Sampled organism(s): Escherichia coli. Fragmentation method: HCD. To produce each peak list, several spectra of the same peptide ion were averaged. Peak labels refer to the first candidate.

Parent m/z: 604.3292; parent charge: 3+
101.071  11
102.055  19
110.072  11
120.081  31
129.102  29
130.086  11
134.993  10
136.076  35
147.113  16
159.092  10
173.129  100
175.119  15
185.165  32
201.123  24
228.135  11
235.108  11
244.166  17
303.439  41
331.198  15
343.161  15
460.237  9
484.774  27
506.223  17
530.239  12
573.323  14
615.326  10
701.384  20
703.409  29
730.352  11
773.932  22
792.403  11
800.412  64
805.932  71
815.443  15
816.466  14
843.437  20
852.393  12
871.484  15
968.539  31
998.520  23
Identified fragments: 147.11 -> y(1) +K, 244.17 -> y(2) +P, 331.20 -> y(3) +S, 460.24 -> y(4) +E, 573.32 -> y(5) +L, 701.38 -> y(6) +Q, 871.48 -> y(8) +GI, 968.54 -> y(9) +P, 484.77 -> y(9)^2+, 805.93 -> y(14)^2+, 201.12 -> b(2) +SL, 730.35 -> b(6), 843.44 -> b(7) +L, 129.10 -> y(1)-H2O, 130.09 -> y(1)-NH3, 773.93 -> y(14)-CH4SO^2+, 173.13 -> a(2), 815.44 -> a(7), 530.24 -> int(PREM(ox)), 101.07 -> imm(Q), 102.06 -> imm(E)
Candidates, best first:
  SLPREM(ox)LPGIQLESPK [99%]
Chemical formula: C79H135N21O25S; Share of listed intensity explained: 56%; Organism: Escherichia coli; Order taken from the database: S1-L2, P3-M6, G9-I10